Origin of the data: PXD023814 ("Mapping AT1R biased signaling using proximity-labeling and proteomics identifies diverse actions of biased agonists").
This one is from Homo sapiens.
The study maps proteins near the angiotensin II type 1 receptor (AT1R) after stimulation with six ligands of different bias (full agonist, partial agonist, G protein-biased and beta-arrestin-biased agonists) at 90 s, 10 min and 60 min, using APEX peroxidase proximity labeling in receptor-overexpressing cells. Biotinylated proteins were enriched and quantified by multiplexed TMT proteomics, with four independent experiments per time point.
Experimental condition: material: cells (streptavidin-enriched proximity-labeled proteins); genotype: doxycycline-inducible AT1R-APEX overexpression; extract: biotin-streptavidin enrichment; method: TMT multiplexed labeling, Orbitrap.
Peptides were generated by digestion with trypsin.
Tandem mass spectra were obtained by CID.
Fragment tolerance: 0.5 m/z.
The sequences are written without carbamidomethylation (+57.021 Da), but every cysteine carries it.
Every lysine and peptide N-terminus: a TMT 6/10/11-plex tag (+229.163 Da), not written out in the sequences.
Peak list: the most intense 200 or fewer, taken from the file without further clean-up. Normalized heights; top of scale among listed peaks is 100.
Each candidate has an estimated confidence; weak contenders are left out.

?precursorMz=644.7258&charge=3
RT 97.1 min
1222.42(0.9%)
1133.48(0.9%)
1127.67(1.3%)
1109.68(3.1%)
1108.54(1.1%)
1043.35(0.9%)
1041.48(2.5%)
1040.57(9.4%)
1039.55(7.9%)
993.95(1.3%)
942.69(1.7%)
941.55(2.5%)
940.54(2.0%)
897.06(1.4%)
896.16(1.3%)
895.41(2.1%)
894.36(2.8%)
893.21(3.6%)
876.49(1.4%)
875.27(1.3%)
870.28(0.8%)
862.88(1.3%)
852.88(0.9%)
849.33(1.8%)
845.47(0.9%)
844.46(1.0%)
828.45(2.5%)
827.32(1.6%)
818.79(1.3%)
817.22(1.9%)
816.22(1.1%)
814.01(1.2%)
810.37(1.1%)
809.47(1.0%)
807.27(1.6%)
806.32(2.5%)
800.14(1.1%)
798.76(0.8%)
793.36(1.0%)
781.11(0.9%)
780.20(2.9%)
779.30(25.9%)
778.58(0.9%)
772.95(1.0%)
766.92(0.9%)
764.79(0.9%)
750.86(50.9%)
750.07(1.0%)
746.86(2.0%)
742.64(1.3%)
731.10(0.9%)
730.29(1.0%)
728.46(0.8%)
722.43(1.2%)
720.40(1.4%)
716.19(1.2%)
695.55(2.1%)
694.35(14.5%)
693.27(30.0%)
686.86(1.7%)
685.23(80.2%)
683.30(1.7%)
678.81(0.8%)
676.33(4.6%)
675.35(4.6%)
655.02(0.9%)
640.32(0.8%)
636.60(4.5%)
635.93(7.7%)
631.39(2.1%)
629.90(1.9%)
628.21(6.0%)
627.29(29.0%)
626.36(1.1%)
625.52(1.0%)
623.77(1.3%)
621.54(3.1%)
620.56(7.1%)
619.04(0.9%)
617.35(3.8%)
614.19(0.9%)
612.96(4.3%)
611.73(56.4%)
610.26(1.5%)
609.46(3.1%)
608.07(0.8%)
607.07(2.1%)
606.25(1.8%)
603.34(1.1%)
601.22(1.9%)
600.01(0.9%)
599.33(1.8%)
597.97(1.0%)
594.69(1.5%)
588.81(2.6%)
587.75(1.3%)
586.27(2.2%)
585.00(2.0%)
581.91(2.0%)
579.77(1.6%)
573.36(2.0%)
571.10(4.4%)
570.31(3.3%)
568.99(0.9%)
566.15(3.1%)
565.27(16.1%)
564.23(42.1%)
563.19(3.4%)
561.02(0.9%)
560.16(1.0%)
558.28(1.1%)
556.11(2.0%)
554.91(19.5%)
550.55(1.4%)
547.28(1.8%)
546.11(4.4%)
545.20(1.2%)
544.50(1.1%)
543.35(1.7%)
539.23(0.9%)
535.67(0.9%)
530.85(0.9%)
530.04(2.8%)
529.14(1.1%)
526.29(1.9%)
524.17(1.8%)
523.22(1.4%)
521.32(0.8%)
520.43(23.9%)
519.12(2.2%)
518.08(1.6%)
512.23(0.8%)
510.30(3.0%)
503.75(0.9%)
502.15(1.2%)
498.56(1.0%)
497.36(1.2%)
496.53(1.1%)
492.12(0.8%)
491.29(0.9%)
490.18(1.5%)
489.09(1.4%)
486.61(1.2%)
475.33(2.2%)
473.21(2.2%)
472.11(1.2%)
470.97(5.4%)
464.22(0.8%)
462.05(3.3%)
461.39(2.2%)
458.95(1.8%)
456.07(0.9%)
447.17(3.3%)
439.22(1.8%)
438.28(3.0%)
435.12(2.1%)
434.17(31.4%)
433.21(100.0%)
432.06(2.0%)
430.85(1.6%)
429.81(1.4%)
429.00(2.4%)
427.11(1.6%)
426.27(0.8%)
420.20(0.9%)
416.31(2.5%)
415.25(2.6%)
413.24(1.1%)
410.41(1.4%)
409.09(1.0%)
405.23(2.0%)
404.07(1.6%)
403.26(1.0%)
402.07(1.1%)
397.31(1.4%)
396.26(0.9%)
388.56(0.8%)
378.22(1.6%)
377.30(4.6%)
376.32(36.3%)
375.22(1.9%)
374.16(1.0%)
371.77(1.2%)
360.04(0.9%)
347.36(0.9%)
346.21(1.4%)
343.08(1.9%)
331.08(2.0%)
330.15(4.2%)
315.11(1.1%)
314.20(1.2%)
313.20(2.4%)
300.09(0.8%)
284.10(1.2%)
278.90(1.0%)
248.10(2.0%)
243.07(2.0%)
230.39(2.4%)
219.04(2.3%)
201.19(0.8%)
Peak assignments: {"376.32": "y1", "377.30": "y1 iso1", "433.21": "y2", "434.17": "y2 iso1", "447.17": "y6²⁺", "520.43": "b8²⁺", "554.91": "b9-H2O²⁺", "564.23": "y3", "565.27": "y3 iso1", "570.31": "b3", "685.23": "b11²⁺", "693.27": "y4", "694.35": "y4 iso1", "750.86": "b12²⁺", "779.30": "b13²⁺", "806.32": "y5", "807.27": "y5 iso1", "940.54": "b7", "1039.55": "b8"}
Best hit: IQVLGSLVSLEMGK, firm
Chemical formula: C81[13C]8H156N18[15N]2O24S; Calculated mass: 1931.1531 Da; Share of listed intensity explained: 55%; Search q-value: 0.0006; Protein: Alpha-aminoadipic semialdehyde dehydrogenase (ALDH7A1, P49419); Location: 125-138; Neutral mass: 1931.156 Da; Order taken from the database: I1-V3, L4-L7